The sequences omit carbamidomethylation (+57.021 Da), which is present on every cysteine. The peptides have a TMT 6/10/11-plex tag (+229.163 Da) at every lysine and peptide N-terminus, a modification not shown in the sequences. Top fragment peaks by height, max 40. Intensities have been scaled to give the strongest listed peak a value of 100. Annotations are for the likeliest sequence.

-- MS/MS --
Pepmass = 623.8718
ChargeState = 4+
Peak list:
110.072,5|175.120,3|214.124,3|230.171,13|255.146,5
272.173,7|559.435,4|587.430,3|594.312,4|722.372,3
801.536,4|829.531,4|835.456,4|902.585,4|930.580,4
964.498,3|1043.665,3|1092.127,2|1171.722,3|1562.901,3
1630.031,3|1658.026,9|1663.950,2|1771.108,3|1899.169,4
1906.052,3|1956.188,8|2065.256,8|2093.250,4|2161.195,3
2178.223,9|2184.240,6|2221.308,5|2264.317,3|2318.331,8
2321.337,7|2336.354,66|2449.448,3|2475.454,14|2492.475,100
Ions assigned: 110.072 is imm(H), 175.120 is y1, 230.171 is cleaved tag, 255.146 is y2-NH3, 272.173 is y2, 559.435 is a1, 587.430 is b1, 594.312 is y5, 722.372 is y6, 801.536 is a3, 829.531 is b3, 835.456 is y7, 902.585 is a4, 930.580 is b4, 964.498 is y8, 1043.665 is b5, 1171.722 is b6, 1562.901 is y11, 1630.031 is a8, 1658.026 is b8, 1663.950 is y12, 1771.108 is b9, 1899.169 is b10, 1906.052 is y14, 1956.188 is b11, 2065.256 is a12, 2093.250 is b12, 2221.308 is b13, 2492.475 is prec
Proposed peptides:
* KNQTLQKEIQGHQPR	99%
Molecular formula: C100[13C]12H189N30[15N]3O30 | Calculated mass: 2491.4592 Da | Share of listed intensity explained: 65% | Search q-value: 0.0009 | Protein: Spectrin beta chain, non-erythrocytic 1 (SPTBN1, Q01082) | Protein positions: 1526-1540 | Neutral mass: 2491.458 Da | Order not fixed by the main ion series: N2-Q3

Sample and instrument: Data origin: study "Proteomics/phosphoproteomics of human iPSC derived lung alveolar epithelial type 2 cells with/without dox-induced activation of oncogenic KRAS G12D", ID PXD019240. The analysed material came from Homo sapiens. The sample: strain: iPSC line with NKX2-1 GFP and SFTPC tdTomato reporters; material: iPSC-derived alveolar epithelial type 2 cells; genotype: doxycycline-inducible KRAS G12D in AAVS1; extract: whole proteome; tmt mix: doxycycline vs vehicle. Digestion was done with trypsin. The mass spectrometer was Q Exactive HF-X. The peak lists were processed by MaxQuant, which moves fragments of known charge to their 1+ m/z.